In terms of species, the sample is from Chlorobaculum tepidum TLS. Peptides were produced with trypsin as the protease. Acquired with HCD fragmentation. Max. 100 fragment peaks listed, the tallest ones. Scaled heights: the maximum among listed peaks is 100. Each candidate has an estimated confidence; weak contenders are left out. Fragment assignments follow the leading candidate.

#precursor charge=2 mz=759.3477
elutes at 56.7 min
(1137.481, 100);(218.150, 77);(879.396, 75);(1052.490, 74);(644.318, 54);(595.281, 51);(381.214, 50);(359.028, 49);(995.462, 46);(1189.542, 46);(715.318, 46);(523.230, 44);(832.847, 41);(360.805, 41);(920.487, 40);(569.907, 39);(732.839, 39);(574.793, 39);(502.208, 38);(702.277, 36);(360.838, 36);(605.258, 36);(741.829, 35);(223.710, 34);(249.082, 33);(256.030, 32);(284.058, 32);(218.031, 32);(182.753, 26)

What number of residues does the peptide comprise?
Residue count: 13.

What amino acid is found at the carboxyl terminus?
Lysine, written K.

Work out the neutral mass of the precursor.
Mass (neutral) 1516.681 Da, computed as (m/z − 1.00728) × 2.

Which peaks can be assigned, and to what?
y2 218.150
y3 381.214
y8 995.462
y9 1052.490
y10 1189.542
y10++ 595.281
b5 523.230
b8 879.396
b10 1137.481
y12-NH3++ 715.318

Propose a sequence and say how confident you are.
AQEHGLNEEEYAK, almost certain, 99%